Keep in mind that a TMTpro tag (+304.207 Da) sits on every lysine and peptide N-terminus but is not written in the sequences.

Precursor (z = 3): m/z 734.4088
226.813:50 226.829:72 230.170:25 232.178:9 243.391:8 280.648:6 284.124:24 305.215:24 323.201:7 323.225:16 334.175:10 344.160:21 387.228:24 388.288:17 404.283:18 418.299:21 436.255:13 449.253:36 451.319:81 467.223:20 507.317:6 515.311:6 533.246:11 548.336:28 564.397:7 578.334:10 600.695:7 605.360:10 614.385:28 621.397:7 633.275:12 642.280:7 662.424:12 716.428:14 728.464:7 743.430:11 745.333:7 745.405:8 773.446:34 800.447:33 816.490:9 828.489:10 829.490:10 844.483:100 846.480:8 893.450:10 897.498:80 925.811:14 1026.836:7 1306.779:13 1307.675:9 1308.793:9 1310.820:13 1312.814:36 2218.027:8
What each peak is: internal-PGE at 284.12; tag ion at 305.22; b1+ at 418.30; y5++ at 449.25; y1+ at 451.32; b2-NH3+ at 515.31; y2+ at 614.39; b4+ at 716.43; y3+ at 743.43; b5+ at 773.45; y4+ at 800.45; a6+ at 816.49; b6+ at 844.48; y5+ at 897.50
Peptide: INP[Oxidation]AGAPTYVPGEYK
Confidence: tentative
Neutral mass: 2200.205 Da

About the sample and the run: The proteins underwent trypsin digestion. The instrument in this experiment was Orbitrap Fusion Lumos.